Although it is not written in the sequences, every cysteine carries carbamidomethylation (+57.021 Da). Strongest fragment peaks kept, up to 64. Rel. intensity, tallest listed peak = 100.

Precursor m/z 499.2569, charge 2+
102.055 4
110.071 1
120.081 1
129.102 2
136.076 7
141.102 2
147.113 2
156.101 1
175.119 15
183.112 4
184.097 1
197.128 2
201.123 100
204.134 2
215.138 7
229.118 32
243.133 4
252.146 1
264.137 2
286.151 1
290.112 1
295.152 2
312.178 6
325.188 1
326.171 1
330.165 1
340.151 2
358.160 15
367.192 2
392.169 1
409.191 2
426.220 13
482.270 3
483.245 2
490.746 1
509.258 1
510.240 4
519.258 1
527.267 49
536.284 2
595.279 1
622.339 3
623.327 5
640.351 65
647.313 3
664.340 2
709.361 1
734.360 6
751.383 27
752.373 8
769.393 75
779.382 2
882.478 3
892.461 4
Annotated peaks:
  175.119 y1
  312.178 y2
  426.220 y3
  527.267 y4
  264.137 y4²⁺
  640.351 y5
  769.393 y6
  882.478 y7
  229.118 b2
  358.160 b3
  295.152 y2-NH3
  409.191 y3-NH3
  509.258 y4-H2O
  510.240 y4-NH3
  622.339 y5-H2O
  623.327 y5-NH3
  751.383 y6-H2O
  752.373 y6-NH3
  340.151 b3-H2O
  201.123 a2
  330.165 a3
  490.746 precursor-NH3²⁺
  197.128 int. LT-H2O
  215.138 int. LT
  243.133 int. LE
  102.055 immonium E
  110.071 immonium H
Match: DLELTNHR [0.99]
Matched intensity: 89%
Bonds covered: 7 of 7
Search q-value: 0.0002
Measured neutral mass: 996.499 Da
Order taken from the database: none

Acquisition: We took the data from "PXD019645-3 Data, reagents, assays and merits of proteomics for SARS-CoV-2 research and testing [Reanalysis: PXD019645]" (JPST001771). The proteins had been digested by trypsin. The instrument used was Orbitrap Fusion Lumos.